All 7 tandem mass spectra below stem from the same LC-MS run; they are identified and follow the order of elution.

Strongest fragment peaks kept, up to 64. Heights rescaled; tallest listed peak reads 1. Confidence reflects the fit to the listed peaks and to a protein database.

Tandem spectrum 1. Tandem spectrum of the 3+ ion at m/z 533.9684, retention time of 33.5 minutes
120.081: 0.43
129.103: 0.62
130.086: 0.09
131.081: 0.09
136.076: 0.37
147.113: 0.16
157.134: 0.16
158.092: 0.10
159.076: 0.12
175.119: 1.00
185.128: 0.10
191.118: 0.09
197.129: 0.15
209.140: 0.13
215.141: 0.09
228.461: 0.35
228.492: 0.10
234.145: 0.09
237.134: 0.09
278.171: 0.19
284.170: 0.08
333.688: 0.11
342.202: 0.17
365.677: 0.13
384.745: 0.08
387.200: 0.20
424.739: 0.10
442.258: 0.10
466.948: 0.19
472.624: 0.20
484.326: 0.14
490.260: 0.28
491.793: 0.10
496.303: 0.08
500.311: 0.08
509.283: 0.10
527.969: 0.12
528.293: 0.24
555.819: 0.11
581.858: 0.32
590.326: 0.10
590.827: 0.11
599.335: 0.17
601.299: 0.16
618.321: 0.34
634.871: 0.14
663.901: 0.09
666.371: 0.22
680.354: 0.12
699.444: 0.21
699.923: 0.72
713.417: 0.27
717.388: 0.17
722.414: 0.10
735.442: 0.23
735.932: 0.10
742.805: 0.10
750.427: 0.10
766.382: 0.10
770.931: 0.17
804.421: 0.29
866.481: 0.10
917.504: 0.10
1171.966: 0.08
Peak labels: y1 +R (175.119) | y4 +SVE (490.260) | y5 +Q (618.321) | y6 +V (717.388) | y7 +S (804.421) | y8 +L (917.504) | b4²⁺ (278.171) | b5²⁺ +Q (342.202) | b7²⁺ +LS (442.258) | b8²⁺ +V (491.793) | b9²⁺ +Q (555.819) | b10²⁺ +S (599.335) | y1-NH3 (158.092) | y5-NH3 (601.299) | b5-NH3 (666.371) | b5-NH3²⁺ (333.688) | b7-NH3 (866.481) | b10-H2O²⁺ (590.326) | b10-NH3²⁺ (590.827) | p-H2O³⁺ (527.969) | p-NH3³⁺ (528.293)
Peptide candidates:
* RRLEQLSVQSVER - 99%
Precursor mass error: -1.2 ppm; Backbone bonds with an ion: 8 of 12

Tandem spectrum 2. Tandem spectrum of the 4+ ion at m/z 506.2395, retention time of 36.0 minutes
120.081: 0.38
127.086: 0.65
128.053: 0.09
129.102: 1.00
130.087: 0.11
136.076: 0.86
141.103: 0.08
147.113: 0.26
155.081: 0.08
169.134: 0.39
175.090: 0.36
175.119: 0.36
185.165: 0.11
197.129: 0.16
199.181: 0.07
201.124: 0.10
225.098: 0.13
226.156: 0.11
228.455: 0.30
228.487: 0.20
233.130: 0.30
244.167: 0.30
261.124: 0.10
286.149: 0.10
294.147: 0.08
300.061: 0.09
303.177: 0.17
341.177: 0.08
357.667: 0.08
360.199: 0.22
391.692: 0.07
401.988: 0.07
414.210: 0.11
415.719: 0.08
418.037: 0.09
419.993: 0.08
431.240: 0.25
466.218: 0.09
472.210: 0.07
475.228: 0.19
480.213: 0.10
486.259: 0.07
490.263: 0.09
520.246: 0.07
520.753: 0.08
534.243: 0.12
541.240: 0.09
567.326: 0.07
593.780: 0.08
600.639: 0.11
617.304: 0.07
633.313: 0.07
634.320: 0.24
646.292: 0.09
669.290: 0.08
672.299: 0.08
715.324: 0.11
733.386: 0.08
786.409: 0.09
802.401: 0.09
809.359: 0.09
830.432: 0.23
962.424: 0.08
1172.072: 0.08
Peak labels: y1 +K (147.113) | y2 +P (244.167) | y5 +FEN (634.320) | y6 +V (733.386) | y7 +P (830.432) | y7²⁺ (415.719) | y13²⁺ (802.401) | y1-H2O (129.102) | y1-NH3 (130.087) | y2-H2O (226.156) | y3-NH3 (341.177) | y5-NH3 (617.304) | a2 (175.090) | F immonium (120.081) | Y immonium (136.076)
Peptide candidates:
* AMESTESRHYPVFENPK - 90%
Precursor mass error: -1.2 ppm; Backbone bonds with an ion: 6 of 16

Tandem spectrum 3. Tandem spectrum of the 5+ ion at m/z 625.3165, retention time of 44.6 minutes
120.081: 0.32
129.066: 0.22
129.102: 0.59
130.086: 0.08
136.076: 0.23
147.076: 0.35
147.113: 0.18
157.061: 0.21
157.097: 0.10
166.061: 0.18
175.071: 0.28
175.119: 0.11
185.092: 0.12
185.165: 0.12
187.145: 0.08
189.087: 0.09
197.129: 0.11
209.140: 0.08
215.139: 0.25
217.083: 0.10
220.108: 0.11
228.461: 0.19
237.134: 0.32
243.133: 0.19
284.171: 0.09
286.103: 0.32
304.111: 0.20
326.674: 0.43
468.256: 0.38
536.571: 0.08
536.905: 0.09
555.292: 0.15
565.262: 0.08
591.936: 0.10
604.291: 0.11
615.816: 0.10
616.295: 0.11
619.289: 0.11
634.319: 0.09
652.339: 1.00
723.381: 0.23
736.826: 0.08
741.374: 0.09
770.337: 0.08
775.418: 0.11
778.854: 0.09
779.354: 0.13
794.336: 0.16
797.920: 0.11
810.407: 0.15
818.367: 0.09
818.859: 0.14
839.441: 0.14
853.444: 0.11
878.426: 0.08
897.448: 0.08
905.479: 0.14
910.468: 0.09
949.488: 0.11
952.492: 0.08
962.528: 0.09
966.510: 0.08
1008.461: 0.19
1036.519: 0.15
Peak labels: y1 +K (147.113) | y2 +H (284.171) | y4 +PS (468.256) | y5 +S (555.292) | y6 +P (652.339) | y6²⁺ (326.674) | y7 +A (723.381) | y8 +S (810.407) | y9 +S (897.448) | b2 +SS (175.071) | b3 +E (304.111) | b18²⁺ (949.488) | y1-H2O (129.102) | y1-NH3 (130.086) | y6-H2O (634.319) | b2-H2O (157.061) | b3-H2O (286.103) | a2 (147.076)
Peptide candidates:
* SSELEGDTITLKPRPSADLTNSSAPSPSHK - 90%
Precursor mass error: -2.1 ppm; Backbone bonds with an ion: 11 of 29

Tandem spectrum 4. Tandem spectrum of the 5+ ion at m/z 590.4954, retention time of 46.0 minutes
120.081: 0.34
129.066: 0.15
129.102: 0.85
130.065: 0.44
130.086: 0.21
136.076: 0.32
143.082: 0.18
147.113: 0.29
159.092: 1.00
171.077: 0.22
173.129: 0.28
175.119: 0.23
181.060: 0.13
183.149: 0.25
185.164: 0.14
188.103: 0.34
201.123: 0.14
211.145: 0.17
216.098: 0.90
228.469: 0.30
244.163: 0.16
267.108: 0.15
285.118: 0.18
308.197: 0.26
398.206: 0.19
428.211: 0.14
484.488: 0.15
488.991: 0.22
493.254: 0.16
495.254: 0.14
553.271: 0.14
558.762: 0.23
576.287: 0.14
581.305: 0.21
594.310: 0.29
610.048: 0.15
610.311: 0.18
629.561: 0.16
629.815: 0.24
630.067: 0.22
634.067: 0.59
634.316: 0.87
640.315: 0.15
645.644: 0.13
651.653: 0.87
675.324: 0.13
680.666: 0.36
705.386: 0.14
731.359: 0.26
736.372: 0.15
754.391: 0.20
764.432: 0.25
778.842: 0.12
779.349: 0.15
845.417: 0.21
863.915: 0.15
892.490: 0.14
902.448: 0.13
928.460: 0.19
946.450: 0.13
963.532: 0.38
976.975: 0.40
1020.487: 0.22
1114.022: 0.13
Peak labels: y1 +K (147.113) | y5 (493.254) | y6 +T (594.310) | y7 +H (731.359) | y9 +SQ (946.450) | y16²⁺ (863.915) | y16³⁺ (576.287) | y17²⁺ +E (928.460) | y18²⁺ +P (976.975) | y18³⁺ (651.653) | y19²⁺ +S (1020.487) | y19³⁺ (680.666) | b2 +NT (216.098) | b6 (610.311) | y1-H2O (129.102) | y1-NH3 (130.086) | b3-H2O (285.118) | b4-H2O (398.206) | b5-H2O (495.254) | b7-H2O (705.386) | a2 (188.103) | internal LPP (308.197) | internal PPLWS (581.305) | W immonium (159.092)
Peptide candidates:
* NTSLPPLWSPEAERSHSLSQHTATSSK - 90%
Precursor mass error: -0.6 ppm; Backbone bonds with an ion: 11 of 26

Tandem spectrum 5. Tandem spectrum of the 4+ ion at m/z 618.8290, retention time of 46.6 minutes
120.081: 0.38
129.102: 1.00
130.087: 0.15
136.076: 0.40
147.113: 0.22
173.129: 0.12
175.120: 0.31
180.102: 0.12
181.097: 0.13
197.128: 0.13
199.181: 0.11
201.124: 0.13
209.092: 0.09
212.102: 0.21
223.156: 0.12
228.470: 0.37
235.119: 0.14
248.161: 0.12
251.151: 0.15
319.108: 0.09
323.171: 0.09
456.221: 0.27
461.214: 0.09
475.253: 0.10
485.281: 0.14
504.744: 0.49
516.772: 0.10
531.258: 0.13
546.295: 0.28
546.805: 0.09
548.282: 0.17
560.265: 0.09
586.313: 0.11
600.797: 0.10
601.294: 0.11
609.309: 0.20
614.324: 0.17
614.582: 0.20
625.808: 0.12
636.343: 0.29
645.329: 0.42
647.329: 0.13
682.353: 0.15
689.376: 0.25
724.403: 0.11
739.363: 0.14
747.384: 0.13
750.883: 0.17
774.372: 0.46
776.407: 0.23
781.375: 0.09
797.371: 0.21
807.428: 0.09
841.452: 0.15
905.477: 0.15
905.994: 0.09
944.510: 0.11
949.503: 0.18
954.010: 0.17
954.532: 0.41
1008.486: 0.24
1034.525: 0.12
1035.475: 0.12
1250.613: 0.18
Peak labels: y1 +R (175.120) | y5 (645.329) | y5²⁺ (323.171) | y6 +E (774.372) | y7²⁺ +H (456.221) | y8 +P (1008.486) | y8²⁺ (504.744) | y10 +IE (1250.613) | y10²⁺ (625.808) | y11²⁺ +I (682.353) | y12²⁺ +H (750.883) | y13²⁺ +L (807.428) | y15²⁺ +PV (905.477) | y16²⁺ +P (954.010) | y16³⁺ (636.343) | y9-H2O²⁺ (560.265) | b2-H2O (209.092) | b5-H2O (548.282) | b8-H2O (841.452) | b9-H2O (954.532) | b10-H2O²⁺ (546.295) | b10-NH3²⁺ (546.805) | b13-NH3²⁺ (724.403) | p-H2O⁴⁺ (614.324) | p-NH3⁴⁺ (614.582) | internal PV (197.128) | internal PN (212.102) | internal LH-CO (223.156) | internal PH (235.119) | internal LH (251.151)
Peptide candidates:
* EPKPNPPVLHIIEPHEVEQNR - 99%
Precursor mass error: -2.1 ppm; Backbone bonds with an ion: 11 of 20

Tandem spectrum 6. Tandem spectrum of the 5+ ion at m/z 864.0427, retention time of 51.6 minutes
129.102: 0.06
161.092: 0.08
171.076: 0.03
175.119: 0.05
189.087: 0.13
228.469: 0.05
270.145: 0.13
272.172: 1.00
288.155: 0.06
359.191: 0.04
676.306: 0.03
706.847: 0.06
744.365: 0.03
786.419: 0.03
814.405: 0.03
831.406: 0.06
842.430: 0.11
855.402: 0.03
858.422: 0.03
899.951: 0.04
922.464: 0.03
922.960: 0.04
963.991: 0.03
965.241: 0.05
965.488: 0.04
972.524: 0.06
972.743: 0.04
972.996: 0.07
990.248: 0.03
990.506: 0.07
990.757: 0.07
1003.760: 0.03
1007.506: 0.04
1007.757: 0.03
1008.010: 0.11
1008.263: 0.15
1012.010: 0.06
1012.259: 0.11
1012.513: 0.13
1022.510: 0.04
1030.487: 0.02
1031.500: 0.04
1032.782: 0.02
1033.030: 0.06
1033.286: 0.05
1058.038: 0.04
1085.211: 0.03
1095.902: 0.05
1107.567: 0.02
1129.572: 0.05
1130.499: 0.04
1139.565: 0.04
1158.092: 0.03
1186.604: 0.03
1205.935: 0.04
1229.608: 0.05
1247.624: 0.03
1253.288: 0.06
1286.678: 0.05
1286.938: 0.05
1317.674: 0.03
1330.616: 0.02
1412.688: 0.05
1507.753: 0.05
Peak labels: y1 +R (175.119) | y2 +P (272.172) | y9 (1107.567) | y14²⁺ (842.430) | y15²⁺ +D (899.951) | y16²⁺ +K (963.991) | y17²⁺ +S (1007.506) | y18²⁺ +T (1058.038) | y20²⁺ +TV (1158.092) | y29³⁺ (1095.902) | y30³⁺ +T (1129.572) | y32³⁺ +YH (1229.608) | b2 +TS (189.087) | b3 +V (288.155) | b4 +A (359.191) | b10 (1031.500) | b13 +PSD (1330.616) | y10-H2O (1186.604) | b2-H2O (171.076) | b3-H2O (270.145) | a2 (161.092)
Peptide candidates:
* TSVAASLYHTPSDSKEITLTVTSKDPERPPVHDQLQDPR - 90%
Precursor mass error: +1.2 ppm; Backbone bonds with an ion: 16 of 38

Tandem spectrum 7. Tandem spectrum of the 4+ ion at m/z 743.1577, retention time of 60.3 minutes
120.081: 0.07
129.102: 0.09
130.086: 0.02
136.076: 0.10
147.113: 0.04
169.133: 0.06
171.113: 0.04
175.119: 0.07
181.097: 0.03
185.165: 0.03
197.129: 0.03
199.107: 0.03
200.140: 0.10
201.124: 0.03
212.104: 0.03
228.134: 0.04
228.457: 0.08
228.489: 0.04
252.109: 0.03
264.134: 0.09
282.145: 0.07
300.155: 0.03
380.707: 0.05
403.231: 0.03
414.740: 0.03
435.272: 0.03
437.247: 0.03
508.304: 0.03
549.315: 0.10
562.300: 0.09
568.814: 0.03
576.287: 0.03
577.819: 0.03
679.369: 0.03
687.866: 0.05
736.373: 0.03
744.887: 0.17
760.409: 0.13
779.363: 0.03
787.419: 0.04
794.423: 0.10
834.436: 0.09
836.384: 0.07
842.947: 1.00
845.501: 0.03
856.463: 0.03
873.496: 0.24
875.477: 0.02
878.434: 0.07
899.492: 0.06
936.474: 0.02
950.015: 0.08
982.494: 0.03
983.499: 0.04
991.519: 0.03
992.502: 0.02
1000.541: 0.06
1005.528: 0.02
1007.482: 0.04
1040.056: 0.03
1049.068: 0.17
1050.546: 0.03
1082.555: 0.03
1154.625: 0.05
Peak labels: y1 +R (175.119) | y11²⁺ (687.866) | y12²⁺ +N (744.887) | y13²⁺ +V (794.423) | y14²⁺ +P (842.947) | y14³⁺ (562.300) | y15²⁺ +L (899.492) | y16²⁺ +T (950.015) | y17²⁺ +T (1000.541) | y18²⁺ +P (1049.068) | b4 (435.272) | b5 +N (549.315) | b7 +PN (760.409) | b7²⁺ (380.707) | b8 +L (873.496) | b8²⁺ (437.247) | y6-NH3 (787.419) | y12-NH3²⁺ (736.373) | y14-NH3²⁺ (834.436) | y18-H2O²⁺ (1040.056) | b8-NH3 (856.463) | b11-H2O (1154.625) | b11-H2O²⁺ (577.819) | a8 (845.501) | internal PV-CO (169.133) | internal PT-CO (171.113) | internal PT-H2O (181.097) | internal PV (197.129) | internal PT (199.107) | internal NL-CO (200.140) | internal NP (212.104) | internal NL (228.134) | internal HN (252.109) | internal PTT-H2O (282.145) | internal PTT (300.155) | Y immonium (136.076)
Peptide candidates:
* LAIHNPNLPTTLPVNSQNIQPVRYNR - 90%
Precursor mass error: +0.7 ppm; Backbone bonds with an ion: 12 of 25

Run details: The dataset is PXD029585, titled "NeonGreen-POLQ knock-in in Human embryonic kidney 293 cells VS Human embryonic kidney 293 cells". The biological material was derived from Homo sapiens. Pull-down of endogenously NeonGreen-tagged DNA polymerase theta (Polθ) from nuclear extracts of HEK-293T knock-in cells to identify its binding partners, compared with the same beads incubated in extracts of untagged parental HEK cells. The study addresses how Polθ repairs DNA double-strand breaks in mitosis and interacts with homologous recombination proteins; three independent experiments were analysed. Conditions of this sample: strain: HEK-293T; material: nuclear extract; extract: mNeonGreen-Trap immunoprecipitation. Protease: trypsin. Which instrument and fragmentation? Orbitrap Exploris 480 and HCD.